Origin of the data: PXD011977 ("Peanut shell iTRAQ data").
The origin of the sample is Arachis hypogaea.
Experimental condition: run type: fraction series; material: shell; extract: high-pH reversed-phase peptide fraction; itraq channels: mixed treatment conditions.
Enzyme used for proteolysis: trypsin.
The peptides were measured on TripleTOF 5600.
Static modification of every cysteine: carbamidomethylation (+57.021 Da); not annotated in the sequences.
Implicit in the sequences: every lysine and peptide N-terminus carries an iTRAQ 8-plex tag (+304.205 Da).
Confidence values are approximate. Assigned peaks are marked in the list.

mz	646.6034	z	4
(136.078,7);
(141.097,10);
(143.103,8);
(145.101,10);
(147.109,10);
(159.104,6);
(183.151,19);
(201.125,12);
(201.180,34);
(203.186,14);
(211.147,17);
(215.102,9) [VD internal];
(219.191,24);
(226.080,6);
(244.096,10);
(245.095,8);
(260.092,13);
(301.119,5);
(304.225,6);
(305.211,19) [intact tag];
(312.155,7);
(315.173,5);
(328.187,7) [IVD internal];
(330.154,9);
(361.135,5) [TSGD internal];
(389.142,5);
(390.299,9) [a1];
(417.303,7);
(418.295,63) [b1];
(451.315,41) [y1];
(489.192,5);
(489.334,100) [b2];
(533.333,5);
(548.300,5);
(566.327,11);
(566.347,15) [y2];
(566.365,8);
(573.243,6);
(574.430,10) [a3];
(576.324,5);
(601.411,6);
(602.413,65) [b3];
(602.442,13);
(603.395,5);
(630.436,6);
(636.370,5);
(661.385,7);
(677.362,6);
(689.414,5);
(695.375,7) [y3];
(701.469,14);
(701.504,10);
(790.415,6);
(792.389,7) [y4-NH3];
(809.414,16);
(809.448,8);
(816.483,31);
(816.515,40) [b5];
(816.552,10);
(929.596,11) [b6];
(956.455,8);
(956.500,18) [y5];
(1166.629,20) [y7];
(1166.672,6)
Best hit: LAIVDLTSGDQPLFNEDK 0.99
Modified residues: only the fixed ones | Formula: C101[13C]14H187N27[15N]2O37 | Backbone bonds with an ion: 10 of 17 | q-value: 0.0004 | Neutral mass: 2582.384 Da